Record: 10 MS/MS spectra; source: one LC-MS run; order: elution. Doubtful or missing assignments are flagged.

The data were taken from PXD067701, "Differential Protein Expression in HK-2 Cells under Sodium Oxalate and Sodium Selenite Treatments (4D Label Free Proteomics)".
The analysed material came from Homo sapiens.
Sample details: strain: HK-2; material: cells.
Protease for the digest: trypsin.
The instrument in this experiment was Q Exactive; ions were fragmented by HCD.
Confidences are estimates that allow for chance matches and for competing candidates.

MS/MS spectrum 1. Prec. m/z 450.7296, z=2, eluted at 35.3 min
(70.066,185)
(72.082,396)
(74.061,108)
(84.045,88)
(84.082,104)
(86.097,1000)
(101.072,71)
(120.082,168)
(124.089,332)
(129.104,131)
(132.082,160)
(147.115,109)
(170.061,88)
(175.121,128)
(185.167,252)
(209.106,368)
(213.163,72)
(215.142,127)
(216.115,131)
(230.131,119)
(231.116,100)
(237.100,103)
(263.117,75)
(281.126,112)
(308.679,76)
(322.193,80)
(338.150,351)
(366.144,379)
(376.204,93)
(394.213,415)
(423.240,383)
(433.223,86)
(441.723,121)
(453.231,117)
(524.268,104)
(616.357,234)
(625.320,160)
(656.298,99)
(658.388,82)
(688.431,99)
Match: QFTAMFR (0.85)
Calculated monoisotopic mass: 899.4324 Da | Share of listed intensity explained: 15% | Bonds covered: 5 of 6 | Precursor neutral mass: 899.445 Da | Cleavage: one end was not made by the enzyme | Order not shown by the fragments: Q1-F2
Fragment annotation: 175.121 = y1 | 322.193 = y2 | 453.231 = y3 | 524.268 = y4 | 625.320 = y5 | 101.072 = a1 | 441.723 = precursor-H2O^2+ | 74.061 = Imm-T | 84.045 = Imm-Q-NH3 | 120.082 = Imm-F

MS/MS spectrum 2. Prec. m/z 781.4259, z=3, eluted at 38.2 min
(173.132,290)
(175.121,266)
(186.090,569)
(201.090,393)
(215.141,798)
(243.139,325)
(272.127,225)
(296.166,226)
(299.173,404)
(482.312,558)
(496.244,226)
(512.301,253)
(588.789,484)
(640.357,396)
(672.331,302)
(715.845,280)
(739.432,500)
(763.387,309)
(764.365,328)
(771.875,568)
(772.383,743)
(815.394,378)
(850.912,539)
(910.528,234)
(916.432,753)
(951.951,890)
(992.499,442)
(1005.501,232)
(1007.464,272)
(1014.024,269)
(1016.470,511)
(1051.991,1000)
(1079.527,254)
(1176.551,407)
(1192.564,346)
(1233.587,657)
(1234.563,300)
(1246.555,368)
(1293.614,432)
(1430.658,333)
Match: NALQQENHIIDGVK(+43.01)VQVHTR (0.40)
Precursor neutral mass: 2341.256 Da
Fragment annotation: 175.121 = y1 | 512.301 = y4 | 640.357 = y5 | 739.432 = y6 | 910.528 = y7 | 186.090 = b2 | 299.173 = b3 | 1014.024 = y17-NH3^2+

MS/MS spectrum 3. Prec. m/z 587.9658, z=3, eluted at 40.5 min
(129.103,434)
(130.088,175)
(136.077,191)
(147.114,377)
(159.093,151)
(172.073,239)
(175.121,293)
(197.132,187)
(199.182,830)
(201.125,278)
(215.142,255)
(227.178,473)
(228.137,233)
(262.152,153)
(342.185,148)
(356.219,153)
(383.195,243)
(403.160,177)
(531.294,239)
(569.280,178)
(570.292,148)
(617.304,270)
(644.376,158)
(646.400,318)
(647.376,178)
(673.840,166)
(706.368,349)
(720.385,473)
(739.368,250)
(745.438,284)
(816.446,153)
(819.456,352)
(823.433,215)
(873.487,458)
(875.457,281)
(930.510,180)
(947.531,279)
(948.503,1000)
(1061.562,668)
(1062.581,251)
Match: GNLMISEGHFASETIR (0.85)
Calculated monoisotopic mass: 1760.8516 Da | Share of listed intensity explained: 12% | Bonds covered: 6 of 15 | Precursor neutral mass: 1760.876 Da | Cleavage: one end was not made by the enzyme | Order not shown by the fragments: G1-N2, S6-H9, F10-I15
Fragment annotation: 175.121 = y1 | 823.433 = y7 | 617.304 = y11^2+ | 673.840 = y12^2+ | 739.368 = y13^2+ | 172.073 = b2

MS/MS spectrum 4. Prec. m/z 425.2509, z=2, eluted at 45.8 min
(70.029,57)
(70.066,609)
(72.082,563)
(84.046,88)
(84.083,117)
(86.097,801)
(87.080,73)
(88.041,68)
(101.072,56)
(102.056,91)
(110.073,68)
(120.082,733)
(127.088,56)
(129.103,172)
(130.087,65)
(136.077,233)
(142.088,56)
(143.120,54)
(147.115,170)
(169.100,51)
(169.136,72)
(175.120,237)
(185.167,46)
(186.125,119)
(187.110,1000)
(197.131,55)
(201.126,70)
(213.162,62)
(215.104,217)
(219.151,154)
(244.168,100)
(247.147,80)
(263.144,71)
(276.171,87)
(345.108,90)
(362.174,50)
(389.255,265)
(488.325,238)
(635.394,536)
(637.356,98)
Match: DVFVLTR (0.98)
Calculated monoisotopic mass: 848.4756 Da | Share of listed intensity explained: 66% | Bonds covered: 5 of 6 | Precursor neutral mass: 848.487 Da | Cleavage: one end was not made by the enzyme | Order not shown by the fragments: D1-V2
Fragment annotation: 175.120 = y1 | 276.171 = y2 | 389.255 = y3 | 488.325 = y4 | 635.394 = y5 | 215.104 = b2 | 362.174 = b3 | 88.041 = a1 | 187.110 = a2 | 185.167 = internal VL-CO | 213.162 = internal VL | 219.151 = internal VF-CO | 247.147 = internal VF | 72.082 = Imm-V | 86.097 = Imm-L/I | 120.082 = Imm-F

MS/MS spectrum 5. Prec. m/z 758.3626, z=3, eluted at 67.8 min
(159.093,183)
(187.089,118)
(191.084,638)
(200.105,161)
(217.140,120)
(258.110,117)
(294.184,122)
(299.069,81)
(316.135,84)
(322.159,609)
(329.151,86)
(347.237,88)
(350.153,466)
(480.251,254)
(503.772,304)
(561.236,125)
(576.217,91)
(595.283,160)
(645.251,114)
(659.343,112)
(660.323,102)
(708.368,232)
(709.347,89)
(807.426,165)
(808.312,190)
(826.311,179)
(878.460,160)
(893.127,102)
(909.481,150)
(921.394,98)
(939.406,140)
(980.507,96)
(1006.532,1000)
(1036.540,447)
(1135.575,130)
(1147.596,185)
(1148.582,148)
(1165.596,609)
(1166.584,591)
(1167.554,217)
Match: N(+0.98)GSC(+57.02)GVSYIAQEPGNYEVSIK (0.85)
Calculated monoisotopic mass: 2272.0318 Da | Share of listed intensity explained: 28% | Bonds covered: 7 of 20 | Precursor neutral mass: 2272.066 Da | Order not shown by the fragments: N1-V6, S7-Y8, A10-Q11, G14-V18, S19-K21
Fragment annotation: 347.237 = y3 | 909.481 = y8 | 1006.532 = y9 | 503.772 = y9^2+ | 1135.575 = y10 | 576.217 = b6 | 826.311 = b8 | 939.406 = b9 | 808.312 = b8-H2O | 921.394 = b9-H2O | 329.151 = internal AQE | 561.236 = internal PGNYE

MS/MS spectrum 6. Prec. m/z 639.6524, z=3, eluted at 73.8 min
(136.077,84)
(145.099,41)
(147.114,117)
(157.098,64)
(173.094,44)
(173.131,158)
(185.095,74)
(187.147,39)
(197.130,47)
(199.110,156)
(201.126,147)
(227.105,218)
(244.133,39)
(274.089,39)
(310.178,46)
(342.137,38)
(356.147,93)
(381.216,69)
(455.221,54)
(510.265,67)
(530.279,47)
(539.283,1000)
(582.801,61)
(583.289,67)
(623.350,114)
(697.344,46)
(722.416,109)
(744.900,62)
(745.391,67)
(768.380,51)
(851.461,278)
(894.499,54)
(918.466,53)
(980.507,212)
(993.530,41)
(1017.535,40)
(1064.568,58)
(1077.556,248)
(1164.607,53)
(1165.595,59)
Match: unknown
Precursor neutral mass: 1915.935 Da

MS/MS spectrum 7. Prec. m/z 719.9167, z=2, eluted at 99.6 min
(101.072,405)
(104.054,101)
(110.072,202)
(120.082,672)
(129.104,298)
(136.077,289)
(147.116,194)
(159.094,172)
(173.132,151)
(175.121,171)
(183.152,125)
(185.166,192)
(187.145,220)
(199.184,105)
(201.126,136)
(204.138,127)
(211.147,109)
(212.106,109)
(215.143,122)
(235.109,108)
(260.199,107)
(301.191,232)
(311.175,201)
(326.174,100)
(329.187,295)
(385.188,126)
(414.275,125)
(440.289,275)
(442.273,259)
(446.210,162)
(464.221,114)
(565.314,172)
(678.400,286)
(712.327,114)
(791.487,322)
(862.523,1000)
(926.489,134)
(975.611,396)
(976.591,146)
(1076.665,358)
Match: FSQTIALLNIYR (0.99)
Calculated monoisotopic mass: 1437.7980 Da | Share of listed intensity explained: 54% | Bonds covered: 8 of 11 | Precursor neutral mass: 1437.819 Da | Cleavage: one end was not made by the enzyme | Order not shown by the fragments: F1-S2, N9-Y11
Fragment annotation: 175.121 = y1 | 565.314 = y4 | 678.400 = y5 | 791.487 = y6 | 862.523 = y7 | 975.611 = y8 | 1076.665 = y9 | 235.109 = b2 | 464.221 = b4 | 446.210 = b4-H2O | 187.145 = internal TI-CO | 215.143 = internal TI | 101.072 = Imm-Q | 120.082 = Imm-F | 136.077 = Imm-Y

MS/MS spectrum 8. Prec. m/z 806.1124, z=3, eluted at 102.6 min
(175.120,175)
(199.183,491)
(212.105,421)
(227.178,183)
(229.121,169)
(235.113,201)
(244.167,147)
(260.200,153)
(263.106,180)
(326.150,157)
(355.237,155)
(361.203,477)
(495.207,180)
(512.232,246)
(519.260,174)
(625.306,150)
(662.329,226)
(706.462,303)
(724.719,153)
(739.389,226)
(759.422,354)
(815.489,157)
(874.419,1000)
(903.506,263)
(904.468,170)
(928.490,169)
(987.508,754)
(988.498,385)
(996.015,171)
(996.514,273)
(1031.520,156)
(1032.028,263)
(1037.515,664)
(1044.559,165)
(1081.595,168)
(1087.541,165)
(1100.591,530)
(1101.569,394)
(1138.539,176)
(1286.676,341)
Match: IIQAN(+0.98)GYSFINIEHGQAVSLLK (0.60); alternatively IIQANGYSFIN(+0.98)IEHGQAVSLLK (0.05)
Precursor neutral mass: 2415.315 Da
Fragment annotation for the first candidate: 260.200 = y2 | 815.489 = y8 | 1081.595 = y10 | 996.015 = y18^2+ | 1031.520 = y19^2+ | 227.178 = b2 | 355.237 = b3 | 987.508 = y18-NH3^2+ | 199.183 = a2 | 996.514 = y18^2+ isotope | 1032.028 = y19^2+ isotope

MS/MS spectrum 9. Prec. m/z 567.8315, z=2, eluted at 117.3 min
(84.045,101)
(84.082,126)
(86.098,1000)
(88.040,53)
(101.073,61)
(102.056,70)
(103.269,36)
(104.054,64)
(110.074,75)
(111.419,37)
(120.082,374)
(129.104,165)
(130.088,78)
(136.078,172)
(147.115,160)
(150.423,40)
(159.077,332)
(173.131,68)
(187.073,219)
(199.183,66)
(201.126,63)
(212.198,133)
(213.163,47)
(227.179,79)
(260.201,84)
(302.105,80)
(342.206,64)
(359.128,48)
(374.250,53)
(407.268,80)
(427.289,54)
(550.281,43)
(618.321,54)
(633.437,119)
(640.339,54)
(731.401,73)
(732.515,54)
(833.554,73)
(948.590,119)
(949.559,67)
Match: DADTVLLFLK (0.99)
Calculated monoisotopic mass: 1133.6332 Da | Share of listed intensity explained: 74% | Bonds covered: 7 of 9 | Precursor neutral mass: 1133.648 Da | Cleavage: one end was not made by the enzyme | Order not shown by the fragments: D1-A2
Fragment annotation: 147.115 = y1 | 260.201 = y2 | 407.268 = y3 | 633.437 = y5 | 732.515 = y6 | 833.554 = y7 | 948.590 = y8 | 187.073 = b2 | 302.105 = b3 | 129.104 = y1-H2O | 130.088 = y1-NH3 | 88.040 = a1 | 159.077 = a2 | 173.131 = internal TV-CO | 199.183 = internal LL-CO | 201.126 = internal TV | 213.163 = internal VL | 227.179 = internal LL | 374.250 = internal LLF | 84.082 = Imm-K-NH3 | 86.098 = Imm-L/I | 120.082 = Imm-F

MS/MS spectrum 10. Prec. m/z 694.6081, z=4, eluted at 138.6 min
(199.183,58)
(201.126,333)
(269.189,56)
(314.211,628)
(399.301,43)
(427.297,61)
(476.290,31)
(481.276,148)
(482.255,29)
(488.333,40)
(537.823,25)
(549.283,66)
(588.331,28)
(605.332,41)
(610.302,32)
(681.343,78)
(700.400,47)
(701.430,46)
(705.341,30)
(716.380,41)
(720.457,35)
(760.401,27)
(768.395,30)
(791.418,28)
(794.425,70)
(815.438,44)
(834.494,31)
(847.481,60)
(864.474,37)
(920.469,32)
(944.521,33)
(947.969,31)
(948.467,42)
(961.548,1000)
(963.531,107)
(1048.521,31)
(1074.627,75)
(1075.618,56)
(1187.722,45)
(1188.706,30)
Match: KFVIPDFMSFTSHIDELYESAK(+43.01)K (0.20); alternatively KFVIPDFMSFTSHIDELYESAKK(+43.01) (0.15)
Precursor neutral mass: 2774.403 Da
Fragment annotation for the first candidate: 476.290 = y4 | 605.332 = y5 | 768.395 = y6 | 488.333 = b4 | 700.400 = b6 | 847.481 = b7 | 947.969 = b16^2+ | 1048.521 = b9-NH3 | 948.467 = b16^2+ isotope